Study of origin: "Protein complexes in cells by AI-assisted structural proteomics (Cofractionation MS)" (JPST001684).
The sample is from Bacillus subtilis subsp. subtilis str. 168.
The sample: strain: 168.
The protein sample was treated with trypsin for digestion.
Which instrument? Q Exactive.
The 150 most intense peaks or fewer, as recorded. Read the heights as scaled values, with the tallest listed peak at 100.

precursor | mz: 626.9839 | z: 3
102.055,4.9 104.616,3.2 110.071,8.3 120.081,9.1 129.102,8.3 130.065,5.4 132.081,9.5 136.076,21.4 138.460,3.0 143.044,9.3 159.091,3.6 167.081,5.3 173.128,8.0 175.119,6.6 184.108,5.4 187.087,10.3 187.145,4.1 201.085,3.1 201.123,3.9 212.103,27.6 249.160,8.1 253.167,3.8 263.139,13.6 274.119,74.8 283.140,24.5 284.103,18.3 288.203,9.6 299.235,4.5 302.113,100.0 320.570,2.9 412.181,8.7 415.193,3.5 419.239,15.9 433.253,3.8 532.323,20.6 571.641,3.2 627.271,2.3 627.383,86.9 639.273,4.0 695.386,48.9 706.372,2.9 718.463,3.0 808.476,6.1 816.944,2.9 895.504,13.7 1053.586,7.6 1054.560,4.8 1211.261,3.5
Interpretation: DWIPNAEGTSLYIRPF
Confidence: confident
Other contenders: n/a
Mods: none
Calculated mass: 1877.9312 Da
Mass error: -0.7 ppm
Intensity explained: 66%
Bond coverage: 8 of 15
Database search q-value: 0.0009
Observed mass: 1877.930 Da
Cleavage: one end was not made by the enzyme
Assigned peaks:
m/z 302.113: b2+
m/z 274.119: a2+
m/z 695.386: y5+
m/z 212.103: int. PN
m/z 283.140: int. PNA
m/z 136.076: imm(Y)
m/z 532.323: y4+
m/z 284.103: b2-H2O+
m/z 419.239: y3+
m/z 895.504: y7+
m/z 263.139: y2+
m/z 120.081: imm(F)
m/z 412.181: int. PNAE
m/z 173.128: int. SL-CO
m/z 808.476: y6+
m/z 184.108: int. PN-CO
m/z 102.055: imm(E)
m/z 201.123: int. SL
m/z 433.253: int. YIR
m/z 159.091: imm(W)
m/z 415.193: b3+
m/z 201.085: int. AE